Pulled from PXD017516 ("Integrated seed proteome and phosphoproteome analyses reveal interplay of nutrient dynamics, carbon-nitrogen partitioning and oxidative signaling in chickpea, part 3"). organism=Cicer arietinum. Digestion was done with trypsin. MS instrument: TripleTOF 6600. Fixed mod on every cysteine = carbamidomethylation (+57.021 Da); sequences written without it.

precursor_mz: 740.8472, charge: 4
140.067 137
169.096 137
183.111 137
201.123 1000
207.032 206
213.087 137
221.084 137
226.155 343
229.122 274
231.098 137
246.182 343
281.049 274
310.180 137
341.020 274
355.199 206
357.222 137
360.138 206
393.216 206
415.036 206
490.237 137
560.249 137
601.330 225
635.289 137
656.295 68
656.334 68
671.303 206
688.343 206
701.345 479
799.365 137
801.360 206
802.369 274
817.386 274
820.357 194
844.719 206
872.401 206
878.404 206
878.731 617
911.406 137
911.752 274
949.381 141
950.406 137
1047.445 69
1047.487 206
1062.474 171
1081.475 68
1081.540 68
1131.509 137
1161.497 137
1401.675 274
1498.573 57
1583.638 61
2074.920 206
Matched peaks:
169.096,int(AP)
201.123,a2
213.087,int(TE-18)
226.155,int(PK)
229.122,b2
231.098,int(TE)
246.182,y2
310.180,b3-18
355.199,int(PKE)
360.138,int(TEE)
601.330,y5
671.303,b12-18^2
688.343,y6
701.345,y12^2
817.386,y7
820.357,b15-17^2
844.719,y22^3
878.404,y23^3
878.731,y23^3+i
1047.487,y9
1401.675,y12
2074.920,y18
Best match: EVVTEEAKEENTEAPKETEESPEEVK, strong
Modifications: none
Theoretical neutral mass: 2959.3670 Da
Mass error: -2.5 ppm
Share of listed intensity explained: 58%
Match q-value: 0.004
Source protein: Uncharacterized protein LOC101494711 (LOC101494711, O65742)
Location: 85-110
Species: Cicer arietinum